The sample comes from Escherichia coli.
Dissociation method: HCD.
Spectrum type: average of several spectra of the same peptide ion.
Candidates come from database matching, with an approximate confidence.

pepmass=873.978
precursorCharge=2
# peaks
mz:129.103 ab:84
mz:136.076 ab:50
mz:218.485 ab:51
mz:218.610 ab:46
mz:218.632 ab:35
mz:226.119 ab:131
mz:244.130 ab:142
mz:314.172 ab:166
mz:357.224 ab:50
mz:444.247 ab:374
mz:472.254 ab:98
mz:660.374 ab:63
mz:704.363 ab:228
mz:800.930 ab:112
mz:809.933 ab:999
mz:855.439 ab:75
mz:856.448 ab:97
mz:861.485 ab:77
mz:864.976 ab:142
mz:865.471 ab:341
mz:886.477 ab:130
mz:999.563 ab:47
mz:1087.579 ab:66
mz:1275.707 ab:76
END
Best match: SLRDYLLPENSGVRK
Confidence: 0.90
Mods: none | Matched intensity: 44% | Cleavages seen: 6 of 14 | Species: Escherichia coli | Order taken from the database: S1-R3, Y5-L6, P8-E9, N10-R14
Matched peaks:
129.103 → y1-H2O+
136.076 → imm(Y)
226.119 → internal SGV-H2O
244.130 → internal SGV
357.224 → b3+
472.254 → b4+
660.374 → y6+
800.930 → b14++
861.485 → b7+
864.976 → prec-H2O++
865.471 → prec-NH3++
886.477 → y8+
999.563 → y9+
1087.579 → b9+
1275.707 → y11+